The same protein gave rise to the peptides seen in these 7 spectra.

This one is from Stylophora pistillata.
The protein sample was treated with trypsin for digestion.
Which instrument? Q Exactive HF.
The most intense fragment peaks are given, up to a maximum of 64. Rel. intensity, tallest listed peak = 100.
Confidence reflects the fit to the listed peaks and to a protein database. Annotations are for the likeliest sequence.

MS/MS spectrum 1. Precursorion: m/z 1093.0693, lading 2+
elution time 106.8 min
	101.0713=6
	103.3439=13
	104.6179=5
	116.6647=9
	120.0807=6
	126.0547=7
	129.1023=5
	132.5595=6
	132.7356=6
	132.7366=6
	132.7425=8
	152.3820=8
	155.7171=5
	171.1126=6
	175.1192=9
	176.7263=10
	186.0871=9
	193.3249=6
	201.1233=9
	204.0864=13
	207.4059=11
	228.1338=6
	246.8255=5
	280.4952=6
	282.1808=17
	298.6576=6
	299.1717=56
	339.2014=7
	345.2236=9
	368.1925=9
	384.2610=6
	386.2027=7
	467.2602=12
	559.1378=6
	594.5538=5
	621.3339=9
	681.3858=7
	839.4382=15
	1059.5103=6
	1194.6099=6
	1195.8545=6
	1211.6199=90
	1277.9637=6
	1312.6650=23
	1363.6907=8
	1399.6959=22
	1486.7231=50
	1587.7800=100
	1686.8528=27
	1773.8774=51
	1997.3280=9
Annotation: 101.0713 immonium Q; 120.0807 immonium F; 171.1126 b(2); 175.1192 y(1); 186.0871 GQ internal; 201.1233 IS internal; 299.1717 b(3); 345.2236 y(3); 386.2027 GQIS internal; 621.3339 y(5); 681.3858 b(7)-H2O; 839.4382 y(7); 1211.6199 y(10); 1312.6650 y(11); 1399.6959 y(12); 1486.7231 y(13); 1587.7800 y(14); 1686.8528 y(15); 1773.8774 y(16)
Best hit: IGQISVTSSTPFQFAFEGIR (0.99)

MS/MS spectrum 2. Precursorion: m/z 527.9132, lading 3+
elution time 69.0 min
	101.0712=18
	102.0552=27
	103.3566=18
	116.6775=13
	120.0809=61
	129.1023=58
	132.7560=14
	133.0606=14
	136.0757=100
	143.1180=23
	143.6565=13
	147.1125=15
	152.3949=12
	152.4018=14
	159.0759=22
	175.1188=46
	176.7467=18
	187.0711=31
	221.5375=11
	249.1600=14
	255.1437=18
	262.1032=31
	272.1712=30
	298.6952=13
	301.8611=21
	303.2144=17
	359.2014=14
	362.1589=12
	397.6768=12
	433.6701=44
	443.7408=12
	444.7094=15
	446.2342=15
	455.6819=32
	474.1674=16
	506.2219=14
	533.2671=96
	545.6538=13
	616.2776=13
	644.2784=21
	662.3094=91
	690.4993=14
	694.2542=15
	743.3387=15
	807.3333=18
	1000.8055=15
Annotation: 102.0552 immonium E; 136.0757 immonium Y; 143.1180 a(2); 175.1188 y(1); 255.1437 y(2)-NH3; 262.1032 SSS internal; 272.1712 y(2); 359.2014 y(3); 446.2342 y(4); 474.1674 YYM[+15.9949] internal; 533.2671 y(5); 616.2776 a(5); 644.2784 b(5); 662.3094 y(6); 743.3387 b(6)-CH4SO; 807.3333 b(6)
Best hit: LGYYM[+15.9949]YIESSSPR (0.99)

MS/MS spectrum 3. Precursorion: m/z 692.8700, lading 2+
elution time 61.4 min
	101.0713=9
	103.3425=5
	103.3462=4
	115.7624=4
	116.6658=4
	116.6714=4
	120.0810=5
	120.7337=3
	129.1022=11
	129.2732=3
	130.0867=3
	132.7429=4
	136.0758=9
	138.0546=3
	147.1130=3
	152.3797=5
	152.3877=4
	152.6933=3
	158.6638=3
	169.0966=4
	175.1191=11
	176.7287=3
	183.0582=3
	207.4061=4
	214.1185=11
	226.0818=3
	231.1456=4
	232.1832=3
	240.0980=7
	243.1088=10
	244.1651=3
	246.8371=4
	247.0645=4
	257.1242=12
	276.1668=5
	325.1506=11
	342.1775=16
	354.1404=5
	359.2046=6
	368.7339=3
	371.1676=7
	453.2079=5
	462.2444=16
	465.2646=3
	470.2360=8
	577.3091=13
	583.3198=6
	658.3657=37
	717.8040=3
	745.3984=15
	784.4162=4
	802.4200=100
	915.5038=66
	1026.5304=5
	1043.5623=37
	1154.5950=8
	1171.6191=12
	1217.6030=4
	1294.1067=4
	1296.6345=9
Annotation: 101.0713 immonium Q; 175.1191 y(1); 214.1185 b(2); 243.1088 NQ internal; 257.1242 QQ internal; 276.1668 y(2); 325.1506 b(3)-NH3; 342.1775 b(3); 371.1676 NQQ internal; 453.2079 b(4)-NH3; 462.2444 y(3); 470.2360 b(4); 577.3091 y(10)-H2O^2+; 583.3198 b(5); 658.3657 y(5); 745.3984 y(6); 784.4162 y(7)-H2O; 802.4200 y(7); 915.5038 y(8); 1026.5304 y(9)-NH3; 1043.5623 y(9); 1154.5950 y(10)-NH3; 1171.6191 y(10)
Best hit: VNQQLGSPVWTR (0.99)

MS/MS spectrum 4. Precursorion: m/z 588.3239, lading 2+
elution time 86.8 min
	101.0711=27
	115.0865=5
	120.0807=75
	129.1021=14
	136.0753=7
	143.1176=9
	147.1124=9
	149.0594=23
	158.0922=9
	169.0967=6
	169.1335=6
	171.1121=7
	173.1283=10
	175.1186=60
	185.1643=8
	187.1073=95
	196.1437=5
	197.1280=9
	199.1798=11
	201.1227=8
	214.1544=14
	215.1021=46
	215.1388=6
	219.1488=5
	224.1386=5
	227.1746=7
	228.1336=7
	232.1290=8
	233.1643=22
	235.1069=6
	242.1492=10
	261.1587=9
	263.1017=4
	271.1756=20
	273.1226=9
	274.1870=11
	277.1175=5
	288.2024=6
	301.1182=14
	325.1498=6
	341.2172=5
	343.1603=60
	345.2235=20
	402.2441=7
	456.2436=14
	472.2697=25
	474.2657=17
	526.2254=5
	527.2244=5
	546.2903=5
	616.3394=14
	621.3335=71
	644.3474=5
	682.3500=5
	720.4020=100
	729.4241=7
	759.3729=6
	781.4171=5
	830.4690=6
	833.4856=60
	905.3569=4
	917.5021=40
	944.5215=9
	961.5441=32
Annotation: 101.0711 immonium Q; 120.0807 immonium F; 143.1176 AV-CO internal; 158.0922 y(1)-NH3; 171.1121 AV internal; 175.1186 y(1); 187.1073 a(2); 214.1544 QI-CO internal; 215.1021 b(2); 228.1336 VQ internal; 242.1492 QI internal; 274.1870 y(2); 277.1175 FE internal; 325.1498 b(3)-H2O; 341.2172 VQI internal; 343.1603 b(3); 345.2235 y(3); 456.2436 b(4); 472.2697 y(8)-H2O^2+; 474.2657 y(4); 621.3335 y(5); 720.4020 y(6); 833.4856 y(7); 944.5215 y(8)-NH3; 961.5441 y(8)
Best hit: DVQIVFEAVR (0.99)

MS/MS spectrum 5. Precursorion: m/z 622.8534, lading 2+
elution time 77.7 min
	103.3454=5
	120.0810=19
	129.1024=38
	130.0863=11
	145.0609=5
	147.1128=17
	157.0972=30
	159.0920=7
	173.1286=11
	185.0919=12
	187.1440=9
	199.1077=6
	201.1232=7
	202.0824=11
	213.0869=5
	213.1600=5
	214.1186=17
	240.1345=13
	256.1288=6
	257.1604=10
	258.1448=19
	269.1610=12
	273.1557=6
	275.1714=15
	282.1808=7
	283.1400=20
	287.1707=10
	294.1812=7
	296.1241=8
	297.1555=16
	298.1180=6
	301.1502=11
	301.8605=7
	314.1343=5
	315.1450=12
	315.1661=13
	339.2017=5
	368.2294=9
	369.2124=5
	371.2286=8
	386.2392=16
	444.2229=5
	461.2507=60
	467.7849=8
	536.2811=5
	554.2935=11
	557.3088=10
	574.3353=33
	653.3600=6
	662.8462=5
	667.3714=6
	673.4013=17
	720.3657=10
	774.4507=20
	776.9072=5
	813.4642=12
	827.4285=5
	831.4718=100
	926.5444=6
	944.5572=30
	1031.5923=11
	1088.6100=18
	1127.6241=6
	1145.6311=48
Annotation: 129.1024 a(2); 130.0863 y(1)-NH3; 145.0609 GS internal; 147.1128 y(1); 157.0972 b(2); 159.0920 immonium W; 173.1286 SL-CO internal; 201.1232 SL internal; 202.0824 GGS internal; 213.1600 VI internal; 214.1186 b(3); 257.1604 y(2)-H2O; 258.1448 y(2)-NH3; 273.1557 a(4); 275.1714 y(2); 283.1400 b(4)-H2O; 301.1502 b(4); 315.1450 WQ internal; 315.1661 GGSL internal; 371.2286 LGTV internal; 444.2229 y(3)-NH3; 461.2507 y(3); 554.2935 b(7)-H2O; 557.3088 y(4)-NH3; 574.3353 y(4); 653.3600 b(8)-H2O; 673.4013 y(5); 774.4507 y(6); 813.4642 y(7)-H2O; 831.4718 y(7); 926.5444 y(8)-H2O; 944.5572 y(8); 1031.5923 y(9); 1088.6100 y(10); 1127.6241 y(11)-H2O; 1145.6311 y(11)
Best hit: VGGSLGTVIWQK (0.99)

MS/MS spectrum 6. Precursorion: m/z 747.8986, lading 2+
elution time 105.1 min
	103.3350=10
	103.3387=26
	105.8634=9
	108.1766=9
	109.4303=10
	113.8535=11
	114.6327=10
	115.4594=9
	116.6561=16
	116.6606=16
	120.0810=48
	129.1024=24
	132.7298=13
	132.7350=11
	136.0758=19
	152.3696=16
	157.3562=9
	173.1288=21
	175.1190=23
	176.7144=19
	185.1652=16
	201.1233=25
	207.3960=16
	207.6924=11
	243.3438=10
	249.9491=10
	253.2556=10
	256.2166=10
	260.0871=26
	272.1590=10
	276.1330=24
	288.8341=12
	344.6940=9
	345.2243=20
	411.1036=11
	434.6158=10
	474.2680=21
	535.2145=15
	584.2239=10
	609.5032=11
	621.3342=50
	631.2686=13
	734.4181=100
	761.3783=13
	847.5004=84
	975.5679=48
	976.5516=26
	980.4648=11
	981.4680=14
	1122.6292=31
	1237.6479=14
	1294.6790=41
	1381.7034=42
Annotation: 120.0810 immonium F; 173.1288 a(2); 175.1190 y(1); 201.1233 b(2); 260.0871 SGD internal; 276.1330 FQ internal; 345.2243 y(3); 474.2680 y(4); 621.3342 y(5); 631.2686 b(6)-NH3; 734.4181 y(6); 761.3783 b(7); 847.5004 y(7); 975.5679 y(8); 1122.6292 y(9); 1237.6479 y(10); 1294.6790 y(11); 1381.7034 y(12)
Best hit: ISGDFQILFEGIR (0.99)

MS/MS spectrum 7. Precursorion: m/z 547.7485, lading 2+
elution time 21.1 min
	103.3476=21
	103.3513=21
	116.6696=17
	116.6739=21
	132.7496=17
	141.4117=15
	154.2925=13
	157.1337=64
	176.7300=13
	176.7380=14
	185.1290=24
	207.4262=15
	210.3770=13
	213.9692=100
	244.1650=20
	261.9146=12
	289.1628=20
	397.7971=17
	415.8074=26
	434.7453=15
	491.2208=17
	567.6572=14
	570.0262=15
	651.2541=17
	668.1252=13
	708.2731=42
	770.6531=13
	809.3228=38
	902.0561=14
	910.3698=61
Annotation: 157.1337 a(2); 185.1290 b(2); 289.1628 y(3); 491.2208 y(5); 651.2541 y(6); 708.2731 y(7); 809.3228 y(8); 910.3698 y(9)
Best hit: ALTTGC[+57.0215]SDGGR (0.99)

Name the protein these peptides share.
MAM and LDL-receptor class A domain-containing protein 1 (MALRD1, A0A2B4S394).